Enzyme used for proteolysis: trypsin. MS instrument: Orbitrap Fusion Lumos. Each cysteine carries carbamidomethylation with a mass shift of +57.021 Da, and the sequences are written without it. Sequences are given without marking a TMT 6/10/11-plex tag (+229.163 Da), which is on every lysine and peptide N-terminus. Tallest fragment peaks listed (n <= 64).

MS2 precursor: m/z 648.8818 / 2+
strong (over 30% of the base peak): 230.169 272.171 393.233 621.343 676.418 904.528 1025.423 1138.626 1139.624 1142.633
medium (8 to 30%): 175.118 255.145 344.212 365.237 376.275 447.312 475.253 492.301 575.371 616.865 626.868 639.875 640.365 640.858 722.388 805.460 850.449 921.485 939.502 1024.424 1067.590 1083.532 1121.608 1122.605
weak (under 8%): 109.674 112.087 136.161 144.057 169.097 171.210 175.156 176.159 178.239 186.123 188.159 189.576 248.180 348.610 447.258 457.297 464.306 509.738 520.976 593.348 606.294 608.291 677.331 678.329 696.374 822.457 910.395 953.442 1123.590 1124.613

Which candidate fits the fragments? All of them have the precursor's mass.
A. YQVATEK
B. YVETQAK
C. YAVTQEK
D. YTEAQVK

Pick B, YVETQAK. Matched ions (b and y): 4 for A, 12 for B, 4 for C and 4 for D.

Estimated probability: 99%
Peak annotations:
376.28 y1
447.31 y2
575.37 y3
676.42 y4
805.46 y5
904.53 y6
393.23 b1
492.30 b2
621.34 b3
722.39 b4
850.45 b5
921.49 b6
365.24 a1
464.31 a2
593.35 a3
822.46 a5
639.88 prec-H2O++
640.37 prec-NH3++
230.17 cleaved tag